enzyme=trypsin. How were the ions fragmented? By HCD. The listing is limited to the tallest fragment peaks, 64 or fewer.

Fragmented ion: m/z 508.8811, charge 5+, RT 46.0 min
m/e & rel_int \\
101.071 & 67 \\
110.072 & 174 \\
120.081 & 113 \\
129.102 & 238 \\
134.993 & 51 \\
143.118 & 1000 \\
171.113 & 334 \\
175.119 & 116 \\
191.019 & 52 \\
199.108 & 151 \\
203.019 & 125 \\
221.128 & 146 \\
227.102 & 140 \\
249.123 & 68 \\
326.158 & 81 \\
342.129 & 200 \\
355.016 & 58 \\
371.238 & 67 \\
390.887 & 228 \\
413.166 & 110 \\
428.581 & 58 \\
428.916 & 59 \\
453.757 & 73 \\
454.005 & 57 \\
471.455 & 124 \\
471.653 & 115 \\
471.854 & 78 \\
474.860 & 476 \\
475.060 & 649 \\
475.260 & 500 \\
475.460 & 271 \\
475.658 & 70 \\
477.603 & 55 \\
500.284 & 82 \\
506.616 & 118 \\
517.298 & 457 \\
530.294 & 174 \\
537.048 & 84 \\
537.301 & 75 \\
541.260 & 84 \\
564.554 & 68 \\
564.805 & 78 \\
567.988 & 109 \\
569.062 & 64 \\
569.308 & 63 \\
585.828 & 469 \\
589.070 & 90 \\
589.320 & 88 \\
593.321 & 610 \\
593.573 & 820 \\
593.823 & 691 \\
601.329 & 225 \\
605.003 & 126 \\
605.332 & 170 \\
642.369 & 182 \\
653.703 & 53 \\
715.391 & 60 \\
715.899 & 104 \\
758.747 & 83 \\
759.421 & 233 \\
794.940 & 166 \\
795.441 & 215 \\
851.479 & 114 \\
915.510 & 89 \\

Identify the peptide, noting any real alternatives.
- AVPEDAKQLASFLHGNASLLFRR: 0.99

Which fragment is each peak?
y1 = 175.119; y9^2+ = 517.298; y10^2+ = 585.828; y10^3+ = 390.887; y11^2+ = 642.369; y11^3+ = 428.581; y12^2+ = 715.899; y12^3+ = 477.603; y13^2+ = 759.421; y13^3+ = 506.616; y14^2+ = 794.940; y14^3+ = 530.294; y15^2+ = 851.479; y15^3+ = 567.988; y16^2+ = 915.510; y19^3+ = 715.391; y21^5+ = 474.860; b2 = 171.113; a2 = 143.118; int PED = 342.129; int PEDA = 413.166; int PEDAK = 541.260; imm Q = 101.071; imm H = 110.072; imm F = 120.081; y11^3+ iso1 = 428.916; y21^5+ iso1 = 475.060; y21^5+ iso2 = 475.260; y21^5+ iso3 = 475.460; y14^2+ iso1 = 795.441